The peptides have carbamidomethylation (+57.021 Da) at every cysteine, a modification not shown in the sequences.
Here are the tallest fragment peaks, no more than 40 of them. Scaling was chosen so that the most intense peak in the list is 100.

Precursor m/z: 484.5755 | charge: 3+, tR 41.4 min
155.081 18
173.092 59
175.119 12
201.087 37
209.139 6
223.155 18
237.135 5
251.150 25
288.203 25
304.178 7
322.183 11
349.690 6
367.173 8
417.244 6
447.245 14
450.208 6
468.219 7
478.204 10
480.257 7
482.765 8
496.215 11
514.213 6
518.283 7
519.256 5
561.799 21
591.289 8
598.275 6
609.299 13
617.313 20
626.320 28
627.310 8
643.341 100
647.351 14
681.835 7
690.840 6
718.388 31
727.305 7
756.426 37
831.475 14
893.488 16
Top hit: AEESAAHLPEEIR
Match probability: 99%
Mods: none
Calculated monoisotopic mass: 1450.7052 Da
Precursor mass error: -0.4 ppm
Matched intensity: 69%
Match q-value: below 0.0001
Protein: Cytoskeleton associated protein 4 (CKAP4, F1ME65)
Position in protein: 349-361
Taxon: Bos taurus
Order not shown by the fragments: P9-E10
Peak labels:
155.081 18 ?
173.092 59 a2
175.119 12 y1
201.087 37 b2
209.139 6 ?
223.155 18 int. HL-CO
237.135 5 ?
251.150 25 int. HL
288.203 25 y2
304.178 7 ?
322.183 11 ?
349.690 6 ?
367.173 8 int. SAAH
417.244 6 y3
447.245 14 y7 2+
450.208 6 ?
468.219 7 ?
478.204 10 ?
480.257 7 ?
482.765 8 y8 2+
496.215 11 ?
514.213 6 ?
518.283 7 y9 2+
519.256 5 ?
561.799 21 y10 2+
591.289 8 ?
598.275 6 ?
609.299 13 ?
617.313 20 y11-H2O 2+
626.320 28 y11 2+
627.310 8 ?
643.341 100 y5
647.351 14 ?
681.835 7 y12-H2O 2+
690.840 6 y12 2+
718.388 31 ?
727.305 7 ?
756.426 37 y6
831.475 14 ?
893.488 16 y7

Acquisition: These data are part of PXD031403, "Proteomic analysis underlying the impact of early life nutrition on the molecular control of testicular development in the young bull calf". The sample derives from Bos taurus. Testis tissue homogenized, digested with PreOmics iST kit; label-free DDA on Q Exactive HF-X with M-Class UPLC, C18 column, 85 min gradient. Sample conditions: material: testes parenchyma. enzyme=trypsin. MS/MS fragmentation: HCD.